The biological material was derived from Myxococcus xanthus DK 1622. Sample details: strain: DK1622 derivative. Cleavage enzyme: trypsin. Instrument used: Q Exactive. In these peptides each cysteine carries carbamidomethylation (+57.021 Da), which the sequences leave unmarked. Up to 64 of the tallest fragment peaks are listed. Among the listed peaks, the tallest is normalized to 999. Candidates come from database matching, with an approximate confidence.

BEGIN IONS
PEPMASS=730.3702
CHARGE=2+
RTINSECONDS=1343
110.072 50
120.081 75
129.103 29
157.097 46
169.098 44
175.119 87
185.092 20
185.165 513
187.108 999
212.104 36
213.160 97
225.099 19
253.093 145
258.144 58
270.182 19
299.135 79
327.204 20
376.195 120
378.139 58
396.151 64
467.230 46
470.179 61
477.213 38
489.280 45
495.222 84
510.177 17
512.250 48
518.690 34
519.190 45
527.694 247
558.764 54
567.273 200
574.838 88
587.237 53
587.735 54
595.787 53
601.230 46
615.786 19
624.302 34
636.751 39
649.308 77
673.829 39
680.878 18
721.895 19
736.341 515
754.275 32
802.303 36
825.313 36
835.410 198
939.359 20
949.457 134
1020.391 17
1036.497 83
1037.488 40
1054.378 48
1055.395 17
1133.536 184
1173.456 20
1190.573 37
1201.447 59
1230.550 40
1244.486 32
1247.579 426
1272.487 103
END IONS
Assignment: LVGGPSNVSCLSNR (prob. 99%)
Mods: only the fixed ones
Error: +0.6 ppm
Bonds covered: 12 of 13
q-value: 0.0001
Protein: FTP domain-containing protein (MXAN_3676, Q1D660)
Protein positions: 493-506
Observed mass: 1458.726 Da
Order not shown by the fragments: S12-N13
Fragment ions: [(129.103, "internal-VG-CO"), (157.097, "internal-VG"), (169.098, "internal-VS-H2O"), (175.119, "y1"), (185.092, "internal-PS"), (185.165, "a2"), (187.108, "internal-VS"), (212.104, "internal-GGP"), (213.160, "b2"), (270.182, "b3"), (299.135, "internal-PSN"), (327.204, "b4"), (376.195, "y3"), (489.280, "y4"), (558.764, "y10-NH3++"), (567.273, "y10++"), (595.787, "y11++"), (615.786, "y12-NH3++"), (624.302, "y12++"), (649.308, "y5"), (673.829, "y13++"), (736.341, "y6"), (835.410, "y7"), (949.457, "y8"), (1036.497, "y9"), (1133.536, "y10"), (1190.573, "y11"), (1230.550, "y12-NH3"), (1247.579, "y12")]